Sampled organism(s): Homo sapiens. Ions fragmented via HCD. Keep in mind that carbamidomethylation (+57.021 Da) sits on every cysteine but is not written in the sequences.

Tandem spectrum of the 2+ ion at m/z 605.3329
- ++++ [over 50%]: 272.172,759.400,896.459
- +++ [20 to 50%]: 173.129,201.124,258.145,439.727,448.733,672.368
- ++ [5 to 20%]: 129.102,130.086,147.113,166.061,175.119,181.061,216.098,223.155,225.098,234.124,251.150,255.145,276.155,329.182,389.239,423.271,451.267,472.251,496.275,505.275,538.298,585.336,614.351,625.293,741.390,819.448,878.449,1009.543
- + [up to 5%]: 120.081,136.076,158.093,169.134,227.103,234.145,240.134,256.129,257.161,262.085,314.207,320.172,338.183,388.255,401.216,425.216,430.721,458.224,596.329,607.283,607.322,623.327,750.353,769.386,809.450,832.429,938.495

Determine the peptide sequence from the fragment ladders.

The precursor's neutral mass is 1208.651 Da, given m/z 605.3329 and charge 2+.

The y ladder begins at 19.018 (water plus a proton) and is read from the C-terminus:
y1 175.119: +156.101 = R
y2 272.172: +97.053 = P
y3 401.216: +129.044 = E
y4 472.251: +71.035 = A
y5 585.336: +113.085 = L/I
y6 672.368: +87.032 = S
y7 759.400: +87.032 = S
y8 896.459: +137.059 = H
y9 1009.543: +113.084 = L/I
Remaining mass between the last y ion and MH+: 200.12 = possibly L/I + S, or T + V (order not shown)

b ladder, starting at 1.007 for a proton, read from the N-terminus:
b2 201.124: +200.117 = possibly L/I + S, or T + V (order not shown)
b3 314.207: +113.083 = L/I
b4 451.267: +137.060 = H
b5 538.298: +87.031 = S
b? 809.450: +271.152 = a gap (residues unknown)
b? 938.495: +129.045 = E
From the last b ion up to MH+ less water: 253.15 = possibly P + R (order not shown)

Reading, N- to C-terminus: <gap 200.117>LHSSLAEPR (unresolved stretches are given as masses). Read L as L or I.

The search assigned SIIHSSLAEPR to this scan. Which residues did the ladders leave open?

200.117 Da is SI, whose residues add up to 200.116.
Whole peptide: calculated 1208.651 Da, measured 1208.651.

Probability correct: 0.99
Peak annotations: y7 759.40; y2 272.17; y8 896.46; y8++ 448.73; a2 173.13; y6 672.37; b2 201.12; y8-H2O++ 439.73; y9 1009.54; y1 175.12; internal-IH 251.15; internal-HS 225.10; y2-NH3 255.15; b4 451.27; y9++ 505.28; a4 423.27; internal-IH-CO 223.16; y5 585.34; y4 472.25; b5 538.30; y7-H2O 741.39; y8-H2O 878.45; internal-IHS 338.18; precursor-H2O++ 596.33; b9 938.50; b8 809.45; internal-IHSS 425.22; b3 314.21; y1-NH3 158.09; b6-H2O 607.32; y3 401.22; internal-EP 227.10; internal-IHS-H2O 320.17